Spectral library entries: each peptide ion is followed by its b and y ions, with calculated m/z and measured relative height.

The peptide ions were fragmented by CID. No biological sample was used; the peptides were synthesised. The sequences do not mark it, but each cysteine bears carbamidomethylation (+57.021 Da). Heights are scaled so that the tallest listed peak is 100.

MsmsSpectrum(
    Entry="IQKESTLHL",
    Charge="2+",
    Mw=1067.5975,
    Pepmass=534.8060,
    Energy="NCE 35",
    mzs=[242.15, 250.15, 269.16, 344.19, 350.19, 370.24, 382.24, 400.73, 414.23, 469.26, 478.26, 483.29, 499.29, 570.32, 586.32, 687.37, 699.37, 800.45, 827.46, 937.51, 955.52],
    intensities=[33, 1, 15, 1, 1, 3, 3, 1, 23, 99, 53, 8, 12, 17, 3, 2, 37, 10, 100, 2, 3],
    ann=["b2", "b4^2+", "y2", "b6^2+", "y6^2+", "b3", "y3", "b7^2+", "y7^2+", "b8^2+", "y8^2+", "y4", "b4", "y5", "b5", "b6", "y6", "b7", "y7", "b8", "y8"]
)

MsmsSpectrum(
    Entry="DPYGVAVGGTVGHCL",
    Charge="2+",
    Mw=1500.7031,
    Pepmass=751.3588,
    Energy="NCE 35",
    mzs=[213.09, 292.13, 372.18, 376.15, 429.19, 433.17, 450.22, 486.21, 532.24, 535.28, 585.28, 603.28, 645.32, 685.81, 686.33, 693.85, 702.35, 743.35, 759.37, 800.37, 816.39, 899.44, 917.44, 970.48, 1016.50, 1069.55, 1073.53, 1126.57, 1210.59, 1289.63, 1370.62],
    intensities=[1, 3, 2, 4, 6, 7, 2, 10, 22, 3, 10, 22, 18, 100, 56, 42, 39, 63, 12, 60, 5, 25, 4, 37, 5, 7, 7, 12, 3, 2, 1],
    ann=["b2", "y2", "y7^2+", "b3", "y3", "b4", "y9^2+", "y4", "b5", "y11^2+", "y5", "b6", "y13^2+", "b14^2+", "y6", "y14^2+", "b7", "y7", "b8", "y8", "b9", "y9", "b10", "y10", "b11", "y11", "b12", "y12", "b13", "y13", "b14"]
)

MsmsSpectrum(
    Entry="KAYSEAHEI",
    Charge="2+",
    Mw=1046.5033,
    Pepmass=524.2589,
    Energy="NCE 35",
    mzs=[200.14, 235.12, 261.14, 290.14, 325.66, 343.16, 363.20, 394.19, 398.20, 450.23, 458.71, 460.21, 469.24, 579.28, 598.28, 650.31, 685.32, 787.37, 848.38, 916.42, 919.42],
    intensities=[4, 3, 2, 6, 1, 7, 3, 19, 6, 18, 100, 28, 16, 14, 7, 5, 34, 23, 14, 2, 19],
    ann=["b2", "y4^2+", "y2", "b5^2+", "b6^2+", "y6^2+", "b3", "b7^2+", "y3", "b4", "b8^2+", "y8^2+", "y4", "b5", "y5", "b6", "y6", "b7", "y7", "b8", "y8"]
)

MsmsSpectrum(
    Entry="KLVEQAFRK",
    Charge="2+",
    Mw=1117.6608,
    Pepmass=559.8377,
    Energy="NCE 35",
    mzs=[242.19, 261.16, 299.68, 303.21, 325.19, 335.20, 341.25, 389.71, 408.73, 439.25, 450.28, 470.30, 486.78, 495.79, 521.32, 598.36, 649.38, 669.39, 778.42, 816.46, 877.49, 972.56, 990.57],
    intensities=[4, 1, 1, 4, 2, 1, 5, 2, 1, 13, 6, 7, 31, 100, 15, 1, 22, 3, 28, 3, 38, 4, 23],
    ann=["b2", "y4^2+", "b5^2+", "y2", "y5^2+", "b6^2+", "b3", "y6^2+", "b7^2+", "y7^2+", "y3", "b4", "b8^2+", "y8^2+", "y4", "b5", "y5", "b6", "y6", "b7", "y7", "b8", "y8"]
)

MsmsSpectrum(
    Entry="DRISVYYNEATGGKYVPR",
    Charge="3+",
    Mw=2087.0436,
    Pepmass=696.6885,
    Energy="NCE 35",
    mzs=[272.14, 272.17, 286.16, 331.70, 360.21, 371.24, 385.22, 439.25, 449.23, 472.25, 474.77, 506.25, 534.30, 539.29, 570.77, 571.32, 596.31, 606.29, 662.40, 677.84, 685.32, 713.83, 719.42, 734.38, 759.37, 776.44, 808.91, 852.42, 859.41, 877.49, 897.45, 908.95, 908.97, 948.53, 957.47, 1011.49, 1077.57, 1140.53, 1191.61, 1211.57, 1312.62, 1369.64, 1426.66, 1554.75],
    intensities=[29, 29, 9, 5, 5, 28, 10, 22, 7, 12, 18, 15, 60, 39, 20, 30, 28, 56, 51, 39, 56, 1, 16, 48, 13, 49, 8, 21, 57, 48, 26, 100, 100, 29, 24, 10, 13, 16, 5, 11, 5, 3, 3, 1],
    ann=["b2", "y2", "b5^2+", "y5^2+", "y6^2+", "y3", "b3", "y8^2+", "b7^2+", "b4", "y9^2+", "b8^2+", "y4", "y10^2+", "b9^2+", "b5", "y11^2+", "b10^2+", "y5", "y12^2+", "b12^2+", "b13^2+", "y6", "b6", "y13^2+", "y7", "y14^2+", "y15^2+", "b15^2+", "y8", "b7", "b16^2+", "y16^2+", "y9", "b17^2+", "b8", "y10", "b9", "y11", "b10", "b11", "b12", "b13", "b14"]
)

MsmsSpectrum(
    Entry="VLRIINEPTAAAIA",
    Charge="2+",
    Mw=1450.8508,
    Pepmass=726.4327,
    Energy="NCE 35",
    mzs=[203.14, 213.16, 274.18, 345.21, 369.26, 416.25, 419.76, 468.29, 482.34, 517.30, 554.33, 589.85, 595.43, 614.35, 620.36, 625.37, 676.90, 681.91, 709.47, 743.39, 838.51, 857.44, 935.57, 970.52, 1036.61, 1083.60, 1107.65, 1178.69, 1239.71, 1249.73],
    intensities=[1, 1, 1, 1, 2, 1, 1, 1, 1, 1, 1, 15, 5, 7, 1, 72, 1, 100, 5, 1, 11, 2, 1, 1, 2, 2, 4, 6, 1, 14],
    ann=["y2", "b2", "y3", "y4", "b3", "y5", "b7^2+", "b8^2+", "b4", "y6", "b10^2+", "b11^2+", "b5", "y7", "y12^2+", "b12^2+", "y13^2+", "b13^2+", "b6", "y8", "b7", "y9", "b8", "y10", "b9", "y11", "b10", "b11", "y12", "b12"]
)

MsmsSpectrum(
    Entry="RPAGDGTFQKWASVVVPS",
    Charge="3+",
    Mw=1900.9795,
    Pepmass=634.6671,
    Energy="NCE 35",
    mzs=[203.10, 249.13, 254.16, 302.17, 325.20, 328.16, 382.22, 401.24, 465.73, 497.25, 500.31, 529.77, 550.81, 554.27, 587.34, 624.34, 655.32, 658.33, 658.38, 701.85, 703.38, 751.38, 760.89, 789.40, 800.92, 802.38, 824.92, 844.46, 850.45, 873.45, 898.98, 930.44, 972.55, 1058.54, 1100.61, 1244.62, 1315.65],
    intensities=[7, 1, 1, 1, 1, 1, 1, 1, 1, 1, 1, 1, 1, 1, 1, 1, 1, 2, 2, 1, 1, 4, 1, 1, 14, 2, 1, 1, 100, 2, 1, 1, 1, 1, 1, 1, 1],
    ann=["y2", "b5^2+", "b2", "y3", "b3", "b7^2+", "b4", "y4", "b9^2+", "b5", "y5", "b10^2+", "y10^2+", "b6", "y6", "y11^2+", "b7", "b12^2+", "y7", "b13^2+", "y13^2+", "b14^2+", "y14^2+", "y15^2+", "b15^2+", "b8", "y16^2+", "y8", "b16^2+", "y17^2+", "b17^2+", "b9", "y9", "b10", "y10", "b11", "b12"]
)

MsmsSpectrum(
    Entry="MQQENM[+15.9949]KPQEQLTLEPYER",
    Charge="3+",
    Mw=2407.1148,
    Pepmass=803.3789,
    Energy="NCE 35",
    mzs=[260.11, 282.64, 304.16, 347.16, 388.16, 403.71, 453.69, 454.23, 467.22, 502.22, 510.77, 517.21, 564.28, 566.25, 574.80, 630.77, 631.25, 639.32, 693.32, 694.80, 703.35, 751.34, 751.88, 778.29, 806.40, 815.93, 858.41, 889.44, 906.38, 907.45, 922.93, 946.46, 971.46, 1003.43, 1010.99, 1020.54, 1075.02, 1117.51, 1131.49, 1139.04, 1148.59, 1260.53, 1277.64, 1388.59, 1405.70, 1501.68, 1502.75, 1602.73, 1715.81, 1777.88, 1844.85],
    intensities=[8, 1, 1, 1, 7, 1, 1, 2, 2, 3, 1, 8, 97, 8, 1, 9, 8, 8, 65, 43, 1, 52, 52, 13, 2, 13, 18, 15, 16, 100, 36, 22, 1, 5, 30, 30, 65, 5, 7, 1, 8, 6, 3, 1, 1, 1, 2, 1, 1, 1, 1],
    ann=["b2", "y4^2+", "y2", "y5^2+", "b3", "y6^2+", "b7^2+", "y7^2+", "y3", "b8^2+", "y8^2+", "b4", "y4", "b9^2+", "y9^2+", "b10^2+", "b5", "y10^2+", "y5", "b11^2+", "y11^2+", "b12^2+", "y12^2+", "b6", "y6", "y13^2+", "b14^2+", "y14^2+", "b7", "y7", "b15^2+", "y15^2+", "b16^2+", "b8", "y16^2+", "y8", "y17^2+", "b18^2+", "b9", "y18^2+", "y9", "b10", "y10", "b11", "y11", "b12", "y12", "b13", "b14", "y14", "b15"]
)